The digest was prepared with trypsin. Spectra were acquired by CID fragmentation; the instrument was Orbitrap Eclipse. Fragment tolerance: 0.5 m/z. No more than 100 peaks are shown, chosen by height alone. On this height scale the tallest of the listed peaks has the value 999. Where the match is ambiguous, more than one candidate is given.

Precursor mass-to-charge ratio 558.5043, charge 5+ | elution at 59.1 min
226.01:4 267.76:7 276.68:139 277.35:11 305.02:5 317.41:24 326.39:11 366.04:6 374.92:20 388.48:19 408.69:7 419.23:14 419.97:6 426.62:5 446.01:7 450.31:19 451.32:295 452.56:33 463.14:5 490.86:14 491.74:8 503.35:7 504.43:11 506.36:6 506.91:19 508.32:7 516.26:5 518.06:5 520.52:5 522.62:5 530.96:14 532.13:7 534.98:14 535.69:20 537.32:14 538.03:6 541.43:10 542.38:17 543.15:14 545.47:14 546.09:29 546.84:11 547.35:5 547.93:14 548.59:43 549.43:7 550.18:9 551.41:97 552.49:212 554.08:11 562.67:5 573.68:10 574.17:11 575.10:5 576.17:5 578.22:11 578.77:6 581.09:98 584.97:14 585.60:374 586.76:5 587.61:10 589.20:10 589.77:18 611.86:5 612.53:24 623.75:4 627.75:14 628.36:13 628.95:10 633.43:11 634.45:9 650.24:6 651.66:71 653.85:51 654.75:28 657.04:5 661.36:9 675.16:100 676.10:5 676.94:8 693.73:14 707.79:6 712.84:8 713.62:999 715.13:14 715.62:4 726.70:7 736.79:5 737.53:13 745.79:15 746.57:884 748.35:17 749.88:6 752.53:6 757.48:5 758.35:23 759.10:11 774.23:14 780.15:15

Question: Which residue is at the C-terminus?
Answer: Lysine, symbol K.

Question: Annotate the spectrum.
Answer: 451.32 is y_1, 552.49 is y_2, 276.68 is y_2^2, 548.59 is b_4^2, 612.53 is b_5^2, 758.35 is b_7^2, 675.16 is b_12^3, 713.62 is b_13^3, 746.57 is b_14^3

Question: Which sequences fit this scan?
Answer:
- (tmtpro)-NK(tmtpro)EDQYEHLDAADVTK(tmtpro) 0.99

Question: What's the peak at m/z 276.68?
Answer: m/z 276.68 is assigned as y_2^2, that is, the last 2 residues (TK), charge 2+.